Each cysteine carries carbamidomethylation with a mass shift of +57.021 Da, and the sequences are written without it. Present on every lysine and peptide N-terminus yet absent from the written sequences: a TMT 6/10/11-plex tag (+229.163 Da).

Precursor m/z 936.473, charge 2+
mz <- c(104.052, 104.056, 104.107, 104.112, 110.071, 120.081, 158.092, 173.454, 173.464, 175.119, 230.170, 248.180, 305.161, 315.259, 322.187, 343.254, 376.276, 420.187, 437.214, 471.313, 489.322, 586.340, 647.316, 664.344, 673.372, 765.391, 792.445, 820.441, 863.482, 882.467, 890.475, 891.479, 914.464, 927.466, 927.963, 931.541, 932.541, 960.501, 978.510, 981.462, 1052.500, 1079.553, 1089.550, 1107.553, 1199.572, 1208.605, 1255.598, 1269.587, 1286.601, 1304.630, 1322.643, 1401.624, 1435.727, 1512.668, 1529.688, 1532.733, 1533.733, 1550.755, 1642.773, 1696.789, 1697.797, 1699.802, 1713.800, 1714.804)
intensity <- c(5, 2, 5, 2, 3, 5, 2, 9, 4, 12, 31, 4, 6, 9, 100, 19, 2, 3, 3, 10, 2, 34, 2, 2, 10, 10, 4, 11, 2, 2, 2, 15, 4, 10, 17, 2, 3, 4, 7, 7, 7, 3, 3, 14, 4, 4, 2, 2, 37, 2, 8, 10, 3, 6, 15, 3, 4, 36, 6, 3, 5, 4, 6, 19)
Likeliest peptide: LQDSFASETNLDFR
How sure: 0.99
PTMs: only the fixed ones | Molecular formula: C79[13C]4H127N20[15N]O28 | Bond coverage: 13 of 13 | Source protein: Nuclear pore complex protein Nup205 (NUP205, Q92621) | Protein positions: 1936-1949 | Species: Homo sapiens | Measured neutral mass: 1870.931 Da | Order taken from the database: none
Fragment annotation: 120.081 -> imm(F), 158.092 -> y1-NH3, 175.119 -> y1, 230.170 -> cleaved tag, 305.161 -> y2-NH3, 315.259 -> a1, 322.187 -> y2, 343.254 -> b1, 420.187 -> y3-NH3, 437.214 -> y3, 471.313 -> b2, 586.340 -> b3, 647.316 -> y5-NH3, 664.344 -> y5, 673.372 -> b4, 765.391 -> y6, 792.445 -> a5, 820.441 -> b5, 863.482 -> a6, 891.479 -> b6, 927.466 -> p-H2O(2+), 927.963 -> p-NH3(2+), 960.501 -> b7-H2O, 978.510 -> b7, 981.462 -> y8, 1052.500 -> y9, 1079.553 -> a8, 1089.550 -> b8-H2O, 1107.553 -> b8, 1199.572 -> y10, 1208.605 -> b9, 1286.601 -> y11, 1304.630 -> b10-H2O, 1322.643 -> b10, 1401.624 -> y12, 1435.727 -> b11, 1512.668 -> y13-NH3, 1529.688 -> y13, 1532.733 -> b12-H2O, 1533.733 -> b12-NH3, 1550.755 -> b12

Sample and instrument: Derived from Homo sapiens. The sample: material: sperm from semen; clinical group: normal. Proteins were digested with trypsin. Data were collected with HCD fragmentation on Orbitrap Fusion.